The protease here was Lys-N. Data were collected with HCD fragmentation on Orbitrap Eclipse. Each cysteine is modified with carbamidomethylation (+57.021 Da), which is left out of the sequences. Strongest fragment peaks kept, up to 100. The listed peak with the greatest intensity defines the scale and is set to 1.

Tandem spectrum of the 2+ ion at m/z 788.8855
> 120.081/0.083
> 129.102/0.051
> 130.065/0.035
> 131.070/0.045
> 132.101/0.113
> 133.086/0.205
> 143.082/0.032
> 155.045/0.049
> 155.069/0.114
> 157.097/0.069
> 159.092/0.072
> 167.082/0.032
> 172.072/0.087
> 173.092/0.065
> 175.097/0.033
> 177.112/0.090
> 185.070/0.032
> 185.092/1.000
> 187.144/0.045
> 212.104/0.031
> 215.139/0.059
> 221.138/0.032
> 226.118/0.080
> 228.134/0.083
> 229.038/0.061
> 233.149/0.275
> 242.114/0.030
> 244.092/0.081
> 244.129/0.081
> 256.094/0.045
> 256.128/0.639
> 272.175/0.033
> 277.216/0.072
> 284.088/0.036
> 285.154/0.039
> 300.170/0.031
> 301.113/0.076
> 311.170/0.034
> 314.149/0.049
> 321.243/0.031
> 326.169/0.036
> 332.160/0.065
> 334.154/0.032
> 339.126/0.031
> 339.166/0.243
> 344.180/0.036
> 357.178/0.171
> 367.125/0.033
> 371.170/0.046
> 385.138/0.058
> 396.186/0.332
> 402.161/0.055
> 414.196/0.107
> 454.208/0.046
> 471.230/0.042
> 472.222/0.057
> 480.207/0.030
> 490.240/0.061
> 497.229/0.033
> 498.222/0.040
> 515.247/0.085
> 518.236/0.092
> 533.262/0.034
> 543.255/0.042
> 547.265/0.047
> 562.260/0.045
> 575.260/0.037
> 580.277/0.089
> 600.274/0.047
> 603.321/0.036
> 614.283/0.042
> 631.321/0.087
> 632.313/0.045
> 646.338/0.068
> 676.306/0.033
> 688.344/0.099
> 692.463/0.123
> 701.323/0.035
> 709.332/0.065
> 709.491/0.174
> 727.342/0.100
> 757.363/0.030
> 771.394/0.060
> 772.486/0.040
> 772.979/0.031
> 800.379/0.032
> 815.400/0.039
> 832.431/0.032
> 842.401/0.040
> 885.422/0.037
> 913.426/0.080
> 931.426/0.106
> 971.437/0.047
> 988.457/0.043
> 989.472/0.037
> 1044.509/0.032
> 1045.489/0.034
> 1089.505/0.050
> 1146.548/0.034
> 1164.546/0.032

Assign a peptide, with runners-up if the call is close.
#1 (+42.01)-AAATGPSFWLGNETL	99%

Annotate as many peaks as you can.
120.081 -> immonium F; 132.101 -> y1; 143.082 -> internal AA; 157.097 -> a2; 159.092 -> immonium W; 167.082 -> b2-H2O; 172.072 -> internal GN; 173.092 -> internal AT; 185.092 -> b2; 215.139 -> y2-H2O; 226.118 -> internal AAT-H2O; 228.134 -> a3; 233.149 -> y2; 242.114 -> internal GPS; 244.092 -> internal NE; 244.129 -> internal AAT; 256.128 -> b3; 272.175 -> internal WL-CO; 285.154 -> internal LGN; 300.170 -> internal WL; 301.113 -> internal GNE; 314.149 -> internal PSF-H2O; 332.160 -> internal PSF; 334.154 -> internal FW; 339.166 -> b4-H2O; 344.180 -> y3-H2O; 357.178 -> b4; 396.186 -> b5-H2O; 402.161 -> internal GNET; 414.196 -> b5; 471.230 -> internal WLGN; 515.247 -> y5-H2O; 518.236 -> internal PSFW; 631.321 -> internal PSFWL; 646.338 -> y6; 688.344 -> internal PSFWLG; 727.342 -> b8-H2O; 931.426 -> b9; 1044.509 -> b10; 1146.548 -> y10-NH3